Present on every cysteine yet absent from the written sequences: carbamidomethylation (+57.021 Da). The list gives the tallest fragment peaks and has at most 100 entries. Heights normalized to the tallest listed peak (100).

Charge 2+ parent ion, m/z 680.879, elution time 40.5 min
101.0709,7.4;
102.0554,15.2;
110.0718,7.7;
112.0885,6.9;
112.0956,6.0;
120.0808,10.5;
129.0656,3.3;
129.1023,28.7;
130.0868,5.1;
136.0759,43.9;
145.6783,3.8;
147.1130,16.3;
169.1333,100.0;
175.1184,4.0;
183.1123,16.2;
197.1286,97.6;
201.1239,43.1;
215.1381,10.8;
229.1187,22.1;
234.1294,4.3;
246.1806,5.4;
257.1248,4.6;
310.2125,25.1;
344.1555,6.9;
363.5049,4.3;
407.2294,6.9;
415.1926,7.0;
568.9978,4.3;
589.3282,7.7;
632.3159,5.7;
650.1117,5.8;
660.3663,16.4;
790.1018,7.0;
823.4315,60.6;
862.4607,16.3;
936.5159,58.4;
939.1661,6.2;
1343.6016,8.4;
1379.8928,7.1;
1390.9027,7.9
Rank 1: EVPVIYASNAAVK
How sure: high
Modifications: none; Calculated monoisotopic mass: 1359.7398 Da; Intensity explained: 78%; Cleavages seen: 7 of 12; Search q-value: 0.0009; Order not fixed by the main ion series: E1-V2, P3-V4, S8-A11
Fragment matches:
* 147.1130 = y1 +K
* 246.1806 = y2 +V
* 589.3282 = y6
* 660.3663 = y7 +A
* 823.4315 = y8 +Y
* 936.5159 = y9 +I
* 229.1187 = b2 +EV
* 129.1023 = y1-H2O
* 130.0868 = y1-NH3
* 407.2294 = b4-H2O
* 102.0554 = a1
* 201.1239 = a2
* 169.1333 = internal-VP-CO
* 197.1286 = internal-VP
* 257.1248 = internal-NAA
* 310.2125 = internal-PVI
* 344.1555 = internal-ASNA
* 136.0759 = immonium Y

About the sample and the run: Sample conditions: organism: Treponema pedis; material: cell pellet. Proteolysis was carried out with trypsin. Instrument of acquisition: Q Exactive.